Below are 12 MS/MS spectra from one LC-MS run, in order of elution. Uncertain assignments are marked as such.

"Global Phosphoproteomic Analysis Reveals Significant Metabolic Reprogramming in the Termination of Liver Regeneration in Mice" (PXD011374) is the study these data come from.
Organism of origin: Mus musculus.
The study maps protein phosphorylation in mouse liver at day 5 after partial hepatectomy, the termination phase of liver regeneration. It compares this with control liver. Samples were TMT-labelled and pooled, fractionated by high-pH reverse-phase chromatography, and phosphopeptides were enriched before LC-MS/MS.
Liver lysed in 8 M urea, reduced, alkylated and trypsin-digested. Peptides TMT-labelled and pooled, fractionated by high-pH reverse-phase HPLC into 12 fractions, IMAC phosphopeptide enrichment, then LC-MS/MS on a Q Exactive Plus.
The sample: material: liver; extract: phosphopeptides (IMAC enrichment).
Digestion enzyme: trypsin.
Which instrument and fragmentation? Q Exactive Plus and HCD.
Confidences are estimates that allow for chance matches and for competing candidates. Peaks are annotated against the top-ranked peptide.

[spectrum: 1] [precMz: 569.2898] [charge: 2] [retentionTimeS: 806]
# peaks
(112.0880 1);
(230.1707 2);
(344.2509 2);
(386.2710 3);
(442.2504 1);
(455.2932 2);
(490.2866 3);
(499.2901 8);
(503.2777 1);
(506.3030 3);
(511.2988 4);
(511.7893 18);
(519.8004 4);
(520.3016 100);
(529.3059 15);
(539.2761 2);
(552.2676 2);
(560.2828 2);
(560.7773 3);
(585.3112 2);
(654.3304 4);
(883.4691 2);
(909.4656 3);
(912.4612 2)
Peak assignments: y5 at 585.3112, b1 at 386.2710, y6-H3PO4 at 654.3304, b2-H3PO4 at 455.2932, precursor-H3PO4 2+ at 520.3016, precursor-H2O 2+ at 560.2828, precursor-NH3 2+ at 560.7773, imm. R-NH3 at 112.0880, cleaved tag at 230.1707
Best hit: [TMT6plex]-RS[Phospho]QQGPR 90%
PTMs: a TMT 6/10/11-plex tag on the N-terminus and phosphorylation on S2
Bonds covered: 2 of 6

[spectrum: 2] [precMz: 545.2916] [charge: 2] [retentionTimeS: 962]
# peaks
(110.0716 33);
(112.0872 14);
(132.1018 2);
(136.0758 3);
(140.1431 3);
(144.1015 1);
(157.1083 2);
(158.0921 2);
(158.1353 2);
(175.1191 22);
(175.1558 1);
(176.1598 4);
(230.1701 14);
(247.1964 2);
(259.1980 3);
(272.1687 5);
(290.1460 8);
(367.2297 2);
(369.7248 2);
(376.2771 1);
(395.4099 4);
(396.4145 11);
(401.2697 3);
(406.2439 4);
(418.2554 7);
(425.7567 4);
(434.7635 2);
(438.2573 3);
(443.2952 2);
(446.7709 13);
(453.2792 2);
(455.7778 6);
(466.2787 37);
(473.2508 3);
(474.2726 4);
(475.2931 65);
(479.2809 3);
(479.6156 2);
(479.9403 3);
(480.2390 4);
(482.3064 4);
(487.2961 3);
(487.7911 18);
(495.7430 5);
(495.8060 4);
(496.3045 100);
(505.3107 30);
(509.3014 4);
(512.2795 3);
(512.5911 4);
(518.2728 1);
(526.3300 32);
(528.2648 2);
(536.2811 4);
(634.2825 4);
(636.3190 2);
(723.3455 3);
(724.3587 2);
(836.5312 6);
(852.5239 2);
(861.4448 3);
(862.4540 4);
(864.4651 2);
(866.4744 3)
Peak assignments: y1 at 175.1191, y2 at 272.1687, y4 at 466.2787, b2 at 443.2952, y1-H2O at 157.1083, y1-NH3 at 158.0921, b3-H3PO4 at 526.3300, a1 at 259.1980, precursor-H3PO4 2+ at 496.3045, precursor-H2O 2+ at 536.2811, imm. R-NH3 at 112.0872, cleaved tag at 230.1701
Best hit: [TMT6plex]-GRT[Phospho]PPPR 95%
PTMs: a TMT 6/10/11-plex tag on the N-terminus and phosphorylation on T3
Bonds covered: 4 of 6

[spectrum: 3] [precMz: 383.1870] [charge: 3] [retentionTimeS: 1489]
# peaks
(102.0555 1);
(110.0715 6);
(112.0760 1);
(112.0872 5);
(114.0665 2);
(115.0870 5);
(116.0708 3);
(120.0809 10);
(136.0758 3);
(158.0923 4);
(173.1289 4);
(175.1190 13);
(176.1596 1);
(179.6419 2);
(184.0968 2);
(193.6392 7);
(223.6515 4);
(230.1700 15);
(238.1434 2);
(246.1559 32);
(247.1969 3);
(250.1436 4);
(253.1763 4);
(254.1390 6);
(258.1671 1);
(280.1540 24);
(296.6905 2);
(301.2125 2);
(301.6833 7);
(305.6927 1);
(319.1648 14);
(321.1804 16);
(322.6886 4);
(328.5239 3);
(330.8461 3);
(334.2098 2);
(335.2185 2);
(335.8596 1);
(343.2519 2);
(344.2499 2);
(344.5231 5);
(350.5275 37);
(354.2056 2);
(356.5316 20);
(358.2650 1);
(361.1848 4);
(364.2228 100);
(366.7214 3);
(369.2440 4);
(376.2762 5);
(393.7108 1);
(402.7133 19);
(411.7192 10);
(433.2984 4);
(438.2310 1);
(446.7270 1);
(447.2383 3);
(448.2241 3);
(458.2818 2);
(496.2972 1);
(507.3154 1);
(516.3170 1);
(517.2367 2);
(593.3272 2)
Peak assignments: y1 at 175.1190, y2 at 246.1559, y3 at 361.1848, b1 2+ at 193.6392, y1-NH3 at 158.0923, y5-H3PO4 at 517.2367, b2-NH3 at 516.3170, b2-H2O 2+ at 258.1671, b3-H3PO4 2+ at 301.6833, b5-H3PO4 2+ at 402.7133, b6-H3PO4 2+ at 438.2310, precursor-H3PO4 3+ at 350.5275, imm. R-NH3 at 112.0872, imm. F at 120.0809, cleaved tag at 230.1700
Best hit: [TMT6plex]-RFS[Phospho]SDAR 90% / [TMT6plex]-RFSS[Phospho]DAR 5%
Positional isomers that this scan does not fully resolve.
PTMs: a TMT 6/10/11-plex tag on the N-terminus and phosphorylation on S3
Bonds covered: 4 of 6

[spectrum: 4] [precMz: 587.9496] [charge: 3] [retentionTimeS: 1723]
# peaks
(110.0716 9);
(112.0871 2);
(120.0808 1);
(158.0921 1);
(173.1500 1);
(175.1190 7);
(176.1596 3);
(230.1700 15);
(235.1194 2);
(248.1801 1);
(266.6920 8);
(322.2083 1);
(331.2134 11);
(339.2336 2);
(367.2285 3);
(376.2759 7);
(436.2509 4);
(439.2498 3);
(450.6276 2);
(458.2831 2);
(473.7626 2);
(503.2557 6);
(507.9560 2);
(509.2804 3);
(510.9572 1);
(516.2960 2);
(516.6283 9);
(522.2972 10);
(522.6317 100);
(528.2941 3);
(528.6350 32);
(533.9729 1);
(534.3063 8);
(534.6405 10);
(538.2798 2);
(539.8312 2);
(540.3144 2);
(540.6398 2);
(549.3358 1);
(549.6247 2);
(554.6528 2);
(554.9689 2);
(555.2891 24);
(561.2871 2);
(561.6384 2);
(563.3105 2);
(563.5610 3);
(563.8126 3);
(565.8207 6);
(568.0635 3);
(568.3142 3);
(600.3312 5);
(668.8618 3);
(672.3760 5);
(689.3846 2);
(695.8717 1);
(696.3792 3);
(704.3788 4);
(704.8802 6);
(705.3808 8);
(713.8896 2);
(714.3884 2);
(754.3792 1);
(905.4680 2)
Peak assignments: y1 at 175.1190, y2 2+ at 266.6920, y3 2+ at 331.2134, y5 2+ at 439.2498, b1 at 367.2285, y1-NH3 at 158.0921, y3-H2O 2+ at 322.2083, y6-H3PO4 2+ at 473.7626, y7-H3PO4 2+ at 509.2804, y8-H3PO4 2+ at 565.8207, b2-H3PO4 at 436.2509, b3-H3PO4 at 549.3358, a1 at 339.2336, precursor-H3PO4 3+ at 555.2891, imm. H at 110.0716, imm. R-NH3 at 112.0871, cleaved tag at 230.1700
Best hit: [TMT6plex]-HS[Phospho]LAS[Phospho]TDEK[TMT6plex]R 90% / [TMT6plex]-HS[Phospho]LAST[Phospho]DEK[TMT6plex]R 10%
Positional isomers that this scan does not fully resolve.
PTMs: a TMT 6/10/11-plex tag on the N-terminus, phosphorylation on S2, phosphorylation on S5 and a TMT 6/10/11-plex tag on K9
Bonds covered: 5 of 9

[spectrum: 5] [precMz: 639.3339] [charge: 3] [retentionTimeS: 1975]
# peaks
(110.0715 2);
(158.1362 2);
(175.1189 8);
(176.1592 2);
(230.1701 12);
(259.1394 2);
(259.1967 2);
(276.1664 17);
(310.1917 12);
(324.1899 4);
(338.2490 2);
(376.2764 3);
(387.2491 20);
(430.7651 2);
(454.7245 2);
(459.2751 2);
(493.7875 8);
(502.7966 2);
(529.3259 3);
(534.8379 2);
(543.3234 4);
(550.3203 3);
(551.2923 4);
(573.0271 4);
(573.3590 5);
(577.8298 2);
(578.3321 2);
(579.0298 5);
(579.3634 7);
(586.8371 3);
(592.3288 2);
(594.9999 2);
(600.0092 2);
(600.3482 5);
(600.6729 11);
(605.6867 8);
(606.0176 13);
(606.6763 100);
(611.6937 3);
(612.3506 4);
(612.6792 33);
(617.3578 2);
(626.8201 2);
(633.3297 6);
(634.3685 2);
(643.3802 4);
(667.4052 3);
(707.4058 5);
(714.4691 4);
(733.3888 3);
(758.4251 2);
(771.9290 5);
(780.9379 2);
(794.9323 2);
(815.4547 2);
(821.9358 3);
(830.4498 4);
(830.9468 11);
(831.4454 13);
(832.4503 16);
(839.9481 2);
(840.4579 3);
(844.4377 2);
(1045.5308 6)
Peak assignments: y1 at 175.1189, y2 at 276.1664, y6 at 733.3888, y7 at 832.4503, b3 2+ at 387.2491, b4 2+ at 430.7651, b5 2+ at 459.2751, y2-NH3 at 259.1394, y10-H3PO4 at 1045.5308, b6-H3PO4 2+ at 493.7875, b7-H3PO4 2+ at 543.3234, b8-H3PO4 2+ at 586.8371, b8-H2O 2+ at 626.8201, b9-H3PO4 2+ at 643.3802, b10-H3PO4 2+ at 707.4058, b11-H3PO4 2+ at 771.9290, precursor-H3PO4 3+ at 606.6763, precursor-H2O 3+ at 633.3297, cleaved tag at 230.1701
Best hit: [TMT6plex]-AK[TMT6plex]DSGS[Phospho]VSLQETR 98%
PTMs: a TMT 6/10/11-plex tag on the N-terminus, a TMT 6/10/11-plex tag on K2 and phosphorylation on S6
Bonds covered: 7 of 12

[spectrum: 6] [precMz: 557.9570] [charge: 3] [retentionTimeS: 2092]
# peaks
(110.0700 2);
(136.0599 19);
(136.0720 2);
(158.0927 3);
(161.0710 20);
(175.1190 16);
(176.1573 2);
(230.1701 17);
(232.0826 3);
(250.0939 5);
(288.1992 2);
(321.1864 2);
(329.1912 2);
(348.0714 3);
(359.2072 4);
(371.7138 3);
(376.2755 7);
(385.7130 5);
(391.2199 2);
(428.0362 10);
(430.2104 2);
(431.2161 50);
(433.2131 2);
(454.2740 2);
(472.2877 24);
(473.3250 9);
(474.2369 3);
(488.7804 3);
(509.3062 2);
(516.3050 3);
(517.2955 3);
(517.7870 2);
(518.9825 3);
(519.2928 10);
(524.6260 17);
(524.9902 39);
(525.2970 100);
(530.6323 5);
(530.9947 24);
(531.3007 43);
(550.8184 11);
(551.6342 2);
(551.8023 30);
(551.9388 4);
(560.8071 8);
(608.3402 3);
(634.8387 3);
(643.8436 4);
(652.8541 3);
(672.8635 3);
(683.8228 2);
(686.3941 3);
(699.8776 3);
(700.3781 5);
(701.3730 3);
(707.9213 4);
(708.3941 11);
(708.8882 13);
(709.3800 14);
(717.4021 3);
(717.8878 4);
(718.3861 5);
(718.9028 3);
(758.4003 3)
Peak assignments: y1 at 175.1190, y2 at 288.1992, y4 at 472.2877, b1 at 359.2072, b4 2+ at 488.7804, b5 2+ at 517.2955, y1-NH3 at 158.0927, y4-H2O at 454.2740, y9-H3PO4 2+ at 608.3402, b6-H3PO4 2+ at 551.8023, b8-H3PO4 2+ at 643.8436, b8-H2O 2+ at 683.8228, b9-H3PO4 2+ at 700.3781, precursor-H3PO4 3+ at 525.2970, cleaved tag at 230.1701
Best hit: [TMT6plex]-EMEK[TMT6plex]GS[Phospho]PSLR 98%
PTMs: a TMT 6/10/11-plex tag on the N-terminus, a TMT 6/10/11-plex tag on K4 and phosphorylation on S6
Bonds covered: 6 of 9

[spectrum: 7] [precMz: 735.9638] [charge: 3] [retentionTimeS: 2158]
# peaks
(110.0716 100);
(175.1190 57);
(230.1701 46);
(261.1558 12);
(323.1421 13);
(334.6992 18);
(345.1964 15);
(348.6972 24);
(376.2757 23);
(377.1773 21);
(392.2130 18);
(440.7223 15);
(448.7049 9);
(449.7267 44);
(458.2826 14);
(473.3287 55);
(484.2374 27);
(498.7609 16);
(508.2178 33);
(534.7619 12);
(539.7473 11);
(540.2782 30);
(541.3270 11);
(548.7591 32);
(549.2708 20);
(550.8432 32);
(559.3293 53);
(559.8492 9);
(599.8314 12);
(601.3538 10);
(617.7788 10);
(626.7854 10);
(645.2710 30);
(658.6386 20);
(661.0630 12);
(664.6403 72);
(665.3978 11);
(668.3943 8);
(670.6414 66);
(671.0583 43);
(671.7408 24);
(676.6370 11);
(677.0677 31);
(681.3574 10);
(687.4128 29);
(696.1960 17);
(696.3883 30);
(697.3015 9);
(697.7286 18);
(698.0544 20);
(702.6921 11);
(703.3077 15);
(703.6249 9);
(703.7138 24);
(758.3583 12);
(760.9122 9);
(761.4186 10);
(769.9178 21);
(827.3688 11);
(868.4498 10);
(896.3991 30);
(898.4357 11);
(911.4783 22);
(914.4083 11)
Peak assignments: y1 at 175.1190, y3 at 377.1773, y4 at 508.2178, y5 at 645.2710, y5 2+ at 323.1421, y6 at 758.3583, b1 at 345.1964, b2 at 458.2826, b3 at 559.3293, b4 at 696.3883, b4 2+ at 348.6972, b5 2+ at 392.2130, b6 2+ at 449.7267, y8-H3PO4 at 914.4083, y11-NH3 2+ at 703.7138, b6-H2O 2+ at 440.7223, b7-H3PO4 2+ at 484.2374, b8-H3PO4 2+ at 548.7591, a4 at 668.3943, precursor-H3PO4 3+ at 703.3077, imm. H at 110.0716, cleaved tag at 230.1701
Best hit: [TMT6plex]-DLTHSDS[Phospho]ESS[Phospho]LHMSDR 80% / [TMT6plex]-DLTHSDS[Phospho]ES[Phospho]SLHMSDR 15%
Positional isomers that this scan does not fully resolve.

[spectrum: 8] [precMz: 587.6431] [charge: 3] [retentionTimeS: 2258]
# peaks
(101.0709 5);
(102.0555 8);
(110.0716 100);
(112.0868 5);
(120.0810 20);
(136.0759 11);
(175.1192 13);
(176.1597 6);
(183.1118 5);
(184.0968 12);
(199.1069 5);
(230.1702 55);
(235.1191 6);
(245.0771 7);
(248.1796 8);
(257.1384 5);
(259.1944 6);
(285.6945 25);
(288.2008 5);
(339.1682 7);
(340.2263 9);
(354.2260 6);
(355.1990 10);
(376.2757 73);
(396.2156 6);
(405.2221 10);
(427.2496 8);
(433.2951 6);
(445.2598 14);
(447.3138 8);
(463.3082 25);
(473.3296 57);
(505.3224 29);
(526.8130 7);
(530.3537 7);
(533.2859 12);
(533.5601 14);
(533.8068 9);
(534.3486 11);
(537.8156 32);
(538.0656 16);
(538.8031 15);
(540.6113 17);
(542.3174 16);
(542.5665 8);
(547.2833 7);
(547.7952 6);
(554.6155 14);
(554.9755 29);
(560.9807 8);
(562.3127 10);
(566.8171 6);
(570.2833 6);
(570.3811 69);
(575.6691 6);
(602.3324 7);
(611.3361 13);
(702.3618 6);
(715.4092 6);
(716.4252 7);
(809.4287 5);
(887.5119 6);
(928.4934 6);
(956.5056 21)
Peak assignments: y1 at 376.2757, y2 at 473.3296, y3 at 570.3811, y3 2+ at 285.6945, y4 2+ at 354.2260, y7 2+ at 526.8130, y10 2+ at 702.3618, b3 at 445.2598, b4 at 542.3174, b3-H2O at 427.2496, b5-H3PO4 at 611.3361, b7-H3PO4 at 809.4287, b8-H3PO4 at 956.5056, b9-H3PO4 2+ at 547.2833, a1 at 259.1944, precursor-H3PO4 3+ at 554.9755, internal-PT at 199.1069, internal-HP at 235.1191, imm. H at 110.0716, imm. F at 120.0810, cleaved tag at 230.1702
Best hit: [TMT6plex]-GASPS[Phospho]PTFHPPK[TMT6plex] 95%
PTMs: a TMT 6/10/11-plex tag on the N-terminus, phosphorylation on S5 and a TMT 6/10/11-plex tag on K12
Bonds covered: 8 of 11

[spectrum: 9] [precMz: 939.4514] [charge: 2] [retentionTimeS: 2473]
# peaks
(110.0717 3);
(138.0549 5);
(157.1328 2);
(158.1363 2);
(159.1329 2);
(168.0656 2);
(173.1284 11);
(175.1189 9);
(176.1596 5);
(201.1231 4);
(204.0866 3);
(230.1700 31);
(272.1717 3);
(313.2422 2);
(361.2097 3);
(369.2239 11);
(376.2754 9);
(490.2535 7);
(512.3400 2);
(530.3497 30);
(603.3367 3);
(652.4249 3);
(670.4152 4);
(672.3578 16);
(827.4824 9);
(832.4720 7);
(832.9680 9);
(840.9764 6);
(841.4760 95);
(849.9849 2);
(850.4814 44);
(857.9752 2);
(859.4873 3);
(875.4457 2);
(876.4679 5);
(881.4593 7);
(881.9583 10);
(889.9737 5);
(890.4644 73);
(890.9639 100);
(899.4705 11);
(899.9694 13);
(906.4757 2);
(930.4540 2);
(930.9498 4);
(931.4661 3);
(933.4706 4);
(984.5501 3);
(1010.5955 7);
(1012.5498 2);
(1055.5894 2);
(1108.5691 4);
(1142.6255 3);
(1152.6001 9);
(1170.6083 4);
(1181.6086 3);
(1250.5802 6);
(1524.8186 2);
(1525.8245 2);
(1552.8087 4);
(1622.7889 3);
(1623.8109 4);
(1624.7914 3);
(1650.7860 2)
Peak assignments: y1 at 376.2754, y3 at 530.3497, y8 at 1108.5691, b1 at 361.2097, b2 at 490.2535, b3 at 603.3367, y3-H2O at 512.3400, y6-H2O at 906.4757, y8-H3PO4 at 1010.5955, b4-H3PO4 at 672.3578, b7-H3PO4 at 1012.5498, b9-H3PO4 at 1250.5802, precursor-H3PO4 2+ at 890.4644, precursor-H2O 2+ at 930.4540, cleaved tag at 230.1700, precursor-H3PO4 2+ M+1 at 890.9639, precursor-H2O 2+ M+1 at 930.9498
Best hit: [TMT6plex]-MELS[Phospho]PSRAS[Phospho]PGK[TMT6plex] 98%
PTMs: a TMT 6/10/11-plex tag on the N-terminus, phosphorylation on S4, phosphorylation on S9 and a TMT 6/10/11-plex tag on K12
Bonds covered: 6 of 11

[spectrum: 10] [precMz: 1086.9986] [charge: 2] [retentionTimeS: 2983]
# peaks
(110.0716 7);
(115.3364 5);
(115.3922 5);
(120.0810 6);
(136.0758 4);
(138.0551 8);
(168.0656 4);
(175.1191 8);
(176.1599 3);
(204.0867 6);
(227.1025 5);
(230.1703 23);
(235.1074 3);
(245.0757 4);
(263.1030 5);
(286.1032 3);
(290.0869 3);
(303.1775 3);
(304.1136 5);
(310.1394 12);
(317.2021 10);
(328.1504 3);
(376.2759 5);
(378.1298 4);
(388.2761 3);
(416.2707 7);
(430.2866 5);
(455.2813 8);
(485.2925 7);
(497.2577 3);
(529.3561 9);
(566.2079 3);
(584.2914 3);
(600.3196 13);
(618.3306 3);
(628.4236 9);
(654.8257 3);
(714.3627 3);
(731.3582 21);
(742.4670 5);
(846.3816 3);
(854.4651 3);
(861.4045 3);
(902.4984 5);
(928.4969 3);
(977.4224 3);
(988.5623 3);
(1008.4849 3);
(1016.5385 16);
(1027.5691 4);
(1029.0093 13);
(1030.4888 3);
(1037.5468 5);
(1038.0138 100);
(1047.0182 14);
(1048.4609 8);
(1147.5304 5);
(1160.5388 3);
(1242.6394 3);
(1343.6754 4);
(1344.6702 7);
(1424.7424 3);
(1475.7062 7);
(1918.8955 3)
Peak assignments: y1 at 175.1191, y3 at 303.1775, y5 at 497.2577, y6 at 584.2914, y7 at 731.3582, y8 at 846.3816, y9 at 977.4224, y10 at 1048.4609, y11 at 1147.5304, y14 at 1475.7062, b1 at 317.2021, b2 at 416.2707, b3-H3PO4 at 485.2925, b4-H3PO4 at 600.3196, b5-H3PO4 at 714.3627, b7-H3PO4 at 928.4969, b8-H3PO4 at 1027.5691, b11-H3PO4 at 1344.6702, a2 at 388.2761, precursor-H3PO4 2+ at 1038.0138, internal-FS at 235.1074, internal-DF at 263.1030, imm. H at 110.0716, imm. F at 120.0810, cleaved tag at 230.1703
Best hit: [TMT6plex]-SVS[Phospho]DNTLVAMDFSGHAGR 98%
PTMs: a TMT 6/10/11-plex tag on the N-terminus and phosphorylation on S3
Bonds covered: 12 of 17

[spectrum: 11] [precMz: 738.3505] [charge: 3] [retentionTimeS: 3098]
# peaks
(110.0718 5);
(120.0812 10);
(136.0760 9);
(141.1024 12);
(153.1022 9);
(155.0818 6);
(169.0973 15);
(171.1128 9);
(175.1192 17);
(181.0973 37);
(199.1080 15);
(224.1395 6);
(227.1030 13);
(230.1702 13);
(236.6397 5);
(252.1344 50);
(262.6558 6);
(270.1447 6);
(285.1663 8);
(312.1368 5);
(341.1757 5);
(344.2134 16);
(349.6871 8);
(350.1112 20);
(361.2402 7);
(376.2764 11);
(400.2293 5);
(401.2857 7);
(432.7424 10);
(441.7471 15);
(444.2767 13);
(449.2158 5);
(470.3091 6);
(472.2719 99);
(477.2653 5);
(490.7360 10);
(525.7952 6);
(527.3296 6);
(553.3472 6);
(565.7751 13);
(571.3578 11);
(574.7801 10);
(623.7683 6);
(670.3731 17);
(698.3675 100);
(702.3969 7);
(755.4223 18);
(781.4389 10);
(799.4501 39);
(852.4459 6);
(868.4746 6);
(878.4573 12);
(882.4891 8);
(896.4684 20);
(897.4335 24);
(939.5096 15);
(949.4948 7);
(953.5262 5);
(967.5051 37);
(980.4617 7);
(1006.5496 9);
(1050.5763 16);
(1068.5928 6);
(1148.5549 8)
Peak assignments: y1 at 175.1192, y3 at 401.2857, y7 at 897.4335, y7 2+ at 449.2158, y10 2+ at 623.7683, b1 at 344.2134, b2 at 472.2719, b4 at 698.3675, b6 at 896.4684, b7 at 967.5051, y4-H3PO4 at 470.3091, y5-H3PO4 at 571.3578, y6-H3PO4 at 702.3969, y7-H3PO4 at 799.4501, y7-H3PO4 2+ at 400.2293, y8-H3PO4 at 980.4617, y8-H3PO4 2+ at 490.7360, y10-H3PO4 at 1148.5549, y10-H3PO4 2+ at 574.7801, b6-H2O at 878.4573, b7-H2O at 949.4948, a2 at 444.2767, a4 at 670.3731, a6 at 868.4746, a7 at 939.5096, internal-AP-CO at 141.1024, internal-AP at 169.0973, internal-PT-CO at 171.1128, internal-PT-H2O at 181.0973, internal-PT at 199.1080, internal-PE at 227.1030, internal-PTA-H2O at 252.1344, internal-PTA at 270.1447, internal-PAT[Phospho] at 350.1112, cleaved tag at 230.1702
Best hit: [TMT6plex]-NQPEPTAPAT[Phospho]PMTS[Phospho]LLR 95%
PTMs: a TMT 6/10/11-plex tag on the N-terminus, phosphorylation on T10 and phosphorylation on S14
Bonds covered: 8 of 16

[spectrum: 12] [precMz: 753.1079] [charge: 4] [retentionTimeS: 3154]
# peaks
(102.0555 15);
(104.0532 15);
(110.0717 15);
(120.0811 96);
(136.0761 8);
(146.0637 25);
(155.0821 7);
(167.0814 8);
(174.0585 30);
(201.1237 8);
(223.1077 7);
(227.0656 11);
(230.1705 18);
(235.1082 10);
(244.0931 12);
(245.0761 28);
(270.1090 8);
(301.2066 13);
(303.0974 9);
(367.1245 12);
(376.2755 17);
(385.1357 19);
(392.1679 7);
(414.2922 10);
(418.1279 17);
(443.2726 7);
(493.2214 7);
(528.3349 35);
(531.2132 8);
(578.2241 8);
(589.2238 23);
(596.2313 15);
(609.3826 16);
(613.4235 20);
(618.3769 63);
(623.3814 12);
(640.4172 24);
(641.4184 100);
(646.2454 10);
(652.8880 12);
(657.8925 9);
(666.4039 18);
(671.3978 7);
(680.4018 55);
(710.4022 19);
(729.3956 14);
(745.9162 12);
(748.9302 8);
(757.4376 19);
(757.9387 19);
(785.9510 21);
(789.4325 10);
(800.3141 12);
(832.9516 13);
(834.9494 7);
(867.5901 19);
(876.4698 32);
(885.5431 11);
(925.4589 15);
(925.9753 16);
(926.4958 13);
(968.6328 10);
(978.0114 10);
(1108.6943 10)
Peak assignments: y1 at 376.2755, y6 at 885.5431, y6 2+ at 443.2726, y9 2+ at 618.3769, y15 2+ at 925.4589, b1 at 174.0585, b2 at 303.0974, b3 at 418.1279, b4 at 531.2132, b5 at 646.2454, y10-H3PO4 2+ at 652.8880, y11-H3PO4 2+ at 710.4022, y12-H3PO4 2+ at 745.9162, y13-H3PO4 2+ at 789.4325, y14-H3PO4 2+ at 832.9516, y15-H3PO4 2+ at 876.4698, a1 at 146.0637, imm. E at 102.0555, imm. M at 104.0532, imm. F at 120.0811, cleaved tag at 230.1705
Best hit: [Acetyl]-MEDIDQSSLVSSSADS[Phospho]PPRPPPAFK[TMT6plex] 99%
PTMs: acetylation on the N-terminus, phosphorylation on S16 and a TMT 6/10/11-plex tag on K25
Bonds covered: 9 of 24